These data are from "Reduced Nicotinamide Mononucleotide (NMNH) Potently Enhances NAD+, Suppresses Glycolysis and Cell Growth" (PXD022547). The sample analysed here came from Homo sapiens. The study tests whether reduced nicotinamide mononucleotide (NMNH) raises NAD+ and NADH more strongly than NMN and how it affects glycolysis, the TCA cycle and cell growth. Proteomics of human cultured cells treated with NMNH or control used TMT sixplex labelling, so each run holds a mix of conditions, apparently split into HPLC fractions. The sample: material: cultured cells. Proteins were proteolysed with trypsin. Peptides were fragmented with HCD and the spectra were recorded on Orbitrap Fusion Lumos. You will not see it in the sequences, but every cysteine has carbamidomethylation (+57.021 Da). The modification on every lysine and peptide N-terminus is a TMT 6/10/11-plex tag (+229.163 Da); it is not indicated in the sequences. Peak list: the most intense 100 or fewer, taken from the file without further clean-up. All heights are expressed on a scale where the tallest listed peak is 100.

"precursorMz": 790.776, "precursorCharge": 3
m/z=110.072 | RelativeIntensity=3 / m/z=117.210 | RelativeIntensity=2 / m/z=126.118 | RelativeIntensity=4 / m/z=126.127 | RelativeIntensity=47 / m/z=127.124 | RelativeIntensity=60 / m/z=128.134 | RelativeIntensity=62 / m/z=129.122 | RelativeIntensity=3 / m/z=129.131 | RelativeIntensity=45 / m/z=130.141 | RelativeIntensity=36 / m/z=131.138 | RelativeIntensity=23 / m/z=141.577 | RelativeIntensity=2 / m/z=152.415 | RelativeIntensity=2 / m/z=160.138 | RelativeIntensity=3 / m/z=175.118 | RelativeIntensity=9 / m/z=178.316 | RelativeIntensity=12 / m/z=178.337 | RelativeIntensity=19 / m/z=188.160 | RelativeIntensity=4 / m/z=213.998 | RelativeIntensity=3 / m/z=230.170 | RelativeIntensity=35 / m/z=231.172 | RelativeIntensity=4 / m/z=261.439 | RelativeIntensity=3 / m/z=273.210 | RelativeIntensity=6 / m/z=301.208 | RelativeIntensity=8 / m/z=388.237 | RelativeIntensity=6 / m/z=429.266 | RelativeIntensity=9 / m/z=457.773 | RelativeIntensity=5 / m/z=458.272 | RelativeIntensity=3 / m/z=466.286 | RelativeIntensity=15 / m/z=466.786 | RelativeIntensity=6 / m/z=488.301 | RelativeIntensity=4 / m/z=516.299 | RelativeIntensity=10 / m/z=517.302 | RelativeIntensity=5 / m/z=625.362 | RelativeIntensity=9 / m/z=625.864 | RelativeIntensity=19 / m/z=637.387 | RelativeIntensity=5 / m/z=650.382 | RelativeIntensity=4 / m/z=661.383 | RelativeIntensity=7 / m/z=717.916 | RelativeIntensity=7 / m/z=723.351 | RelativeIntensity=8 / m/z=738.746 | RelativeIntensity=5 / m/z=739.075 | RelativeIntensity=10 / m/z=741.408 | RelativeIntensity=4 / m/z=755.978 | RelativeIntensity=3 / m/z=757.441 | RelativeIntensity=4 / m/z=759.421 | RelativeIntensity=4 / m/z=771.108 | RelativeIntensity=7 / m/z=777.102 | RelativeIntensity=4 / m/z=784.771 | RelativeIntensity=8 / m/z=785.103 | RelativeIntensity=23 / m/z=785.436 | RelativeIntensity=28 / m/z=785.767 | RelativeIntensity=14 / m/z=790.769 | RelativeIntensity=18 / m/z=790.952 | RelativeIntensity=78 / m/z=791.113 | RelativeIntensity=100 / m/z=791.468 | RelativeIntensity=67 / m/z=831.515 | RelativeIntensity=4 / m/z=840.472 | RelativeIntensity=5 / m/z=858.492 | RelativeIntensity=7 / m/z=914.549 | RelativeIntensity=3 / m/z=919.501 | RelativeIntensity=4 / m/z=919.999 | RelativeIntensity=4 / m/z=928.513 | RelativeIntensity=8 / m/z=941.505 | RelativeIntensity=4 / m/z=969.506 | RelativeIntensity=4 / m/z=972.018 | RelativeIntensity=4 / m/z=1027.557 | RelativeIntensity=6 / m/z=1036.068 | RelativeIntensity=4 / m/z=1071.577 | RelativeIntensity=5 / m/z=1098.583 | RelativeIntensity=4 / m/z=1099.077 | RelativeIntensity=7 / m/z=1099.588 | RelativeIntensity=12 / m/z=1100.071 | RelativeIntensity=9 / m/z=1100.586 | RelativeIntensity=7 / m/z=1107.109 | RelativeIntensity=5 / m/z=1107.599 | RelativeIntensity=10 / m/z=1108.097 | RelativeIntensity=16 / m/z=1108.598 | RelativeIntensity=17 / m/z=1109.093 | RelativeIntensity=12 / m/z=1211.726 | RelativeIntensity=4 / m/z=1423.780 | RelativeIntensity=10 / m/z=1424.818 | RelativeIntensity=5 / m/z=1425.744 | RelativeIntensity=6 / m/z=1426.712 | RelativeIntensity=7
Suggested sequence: AQSPGAVEEILDRENKR
Confidence: 99%
Could also be: none in contention
PTMs: only the fixed ones
Elemental formula: C95[13C]8H174N28[15N]2O33
Calculated mass: 2369.3069 Da
Cleavages seen: 10 of 16
Protein match: BET1-like protein (BET1L, Q9NYM9)
Organism: Homo sapiens
Ions assigned: reporter ion (126.118) | reporter ion (126.127) | reporter ion (127.124) | reporter ion (128.134) | reporter ion (129.131) | reporter ion (130.141) | reporter ion (131.138) | y(1) (175.118) | cleaved tag (230.170) | cleaved tag M+1 (231.172) | a(1) (273.210) | b(1) (301.208) | y(4) 2+ (388.237) | b(2) (429.266) | y(5)-NH3 2+ (457.773) | y(5)-NH3 2+ M+1 (458.272) | y(5) 2+ (466.286) | y(5) 2+ M+1 (466.786) | a(3) (488.301) | b(3) (516.299) | b(3) M+1 (517.302) | b(6) (741.408) | y(4)-H2O (757.441) | precursor-H2O 3+ (784.771) | precursor-NH3 3+ (785.103) | precursor-NH3 3+ M+1 (785.436) | precursor-NH3 3+ M+2 (785.767) | b(7) (840.472) | y(5)-NH3 (914.549) | y(14)-NH3 2+ (919.501) | y(14)-NH3 2+ M+1 (919.999) | b(8) (969.506) | b(9) (1098.583)